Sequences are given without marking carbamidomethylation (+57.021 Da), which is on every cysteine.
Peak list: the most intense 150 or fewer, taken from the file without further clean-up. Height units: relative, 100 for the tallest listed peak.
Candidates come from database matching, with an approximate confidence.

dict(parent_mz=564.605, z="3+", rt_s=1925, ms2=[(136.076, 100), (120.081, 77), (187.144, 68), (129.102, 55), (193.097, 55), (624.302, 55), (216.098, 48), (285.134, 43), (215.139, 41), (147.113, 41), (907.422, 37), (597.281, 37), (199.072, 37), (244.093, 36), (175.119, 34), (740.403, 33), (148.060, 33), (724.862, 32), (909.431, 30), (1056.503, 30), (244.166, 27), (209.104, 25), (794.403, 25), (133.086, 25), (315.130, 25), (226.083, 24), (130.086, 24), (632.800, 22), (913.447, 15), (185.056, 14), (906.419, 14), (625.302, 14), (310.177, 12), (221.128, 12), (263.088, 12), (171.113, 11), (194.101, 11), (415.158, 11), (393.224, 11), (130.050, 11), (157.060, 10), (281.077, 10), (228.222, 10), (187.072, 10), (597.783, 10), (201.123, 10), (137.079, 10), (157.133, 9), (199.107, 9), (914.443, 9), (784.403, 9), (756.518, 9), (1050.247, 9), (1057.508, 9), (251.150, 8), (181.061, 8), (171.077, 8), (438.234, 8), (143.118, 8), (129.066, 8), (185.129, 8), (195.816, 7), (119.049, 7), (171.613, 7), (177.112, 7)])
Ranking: {"NEAIAHFDGIGEQYK": "99%"}
Modified residues: none; Elemental formula: C75H110N20O25; Calculated monoisotopic mass: 1690.7951 Da; Backbone bonds with an ion: 11 of 14; Taxon: Caulobacter vibrioides; Observed mass: 1690.793 Da; Residues whose order the peaks leave open: N1-E2, G9-I10, G11-E12
Identified fragments:
mz,ion
136.076,imm(Y)
120.081,imm(F)
129.102,y1-H2O
624.302,y5
216.098,a2
285.134,int HF
147.113,y1
597.281,y10(2+)
244.093,b2
724.862,y13(2+)
909.431,y8
1056.503,y9
209.104,int AH
794.403,y7
315.130,b3
226.083,b2-H2O
130.086,y1-NH3
632.800,y11(2+)
625.302,y5 13C
310.177,y2
171.113,int GI
393.224,int AIAH
187.072,int GE
597.783,y10(2+) 13C
137.079,imm(Y) 13C
157.133,int AI-CO
1057.508,y9 13C
438.234,y3
143.118,int GI-CO
185.129,int AI

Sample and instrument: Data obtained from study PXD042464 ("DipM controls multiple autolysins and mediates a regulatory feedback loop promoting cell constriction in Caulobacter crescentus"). Derived from Caulobacter vibrioides. Digest: trypsin. Peptides were fragmented with HCD and the spectra were recorded on Q Exactive Plus.